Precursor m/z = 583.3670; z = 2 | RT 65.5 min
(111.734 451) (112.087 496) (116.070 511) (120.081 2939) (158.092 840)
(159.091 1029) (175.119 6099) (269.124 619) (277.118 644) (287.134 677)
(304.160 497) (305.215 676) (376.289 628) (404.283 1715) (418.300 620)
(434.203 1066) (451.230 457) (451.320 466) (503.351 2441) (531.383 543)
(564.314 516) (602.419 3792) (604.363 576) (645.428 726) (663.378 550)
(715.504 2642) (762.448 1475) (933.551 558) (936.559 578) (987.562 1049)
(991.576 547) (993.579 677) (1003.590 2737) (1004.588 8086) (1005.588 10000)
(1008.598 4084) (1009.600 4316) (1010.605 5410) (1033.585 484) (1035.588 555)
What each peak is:
112.087 imm. R-NH3
120.081 imm. F
158.092 y1-NH3
175.119 y1
287.134 y2-NH3
304.160 y2
305.215 cleaved tag
376.289 a1
404.283 b1
434.203 y3-NH3
451.230 y3
503.351 b2
564.314 y4
602.419 b3
663.378 y5
715.504 b4
762.448 y6
Call: (+304.21)-VVVLFER
Certainty: 99%
Elemental formula: C49[13C]7H93N11[15N]2O13
Calculated monoisotopic mass: 1164.7191 Da
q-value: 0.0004
Protein match: Pre-mRNA-processing factor 39 (PRPF39, Q86UA1)
Order not fixed by the main ion series: none

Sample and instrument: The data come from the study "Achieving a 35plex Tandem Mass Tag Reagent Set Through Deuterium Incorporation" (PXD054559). Source organism: Homo sapiens. Recorded for this sample: material: cells. Digestion was done with trypsin. Fragmentation was done with HCD.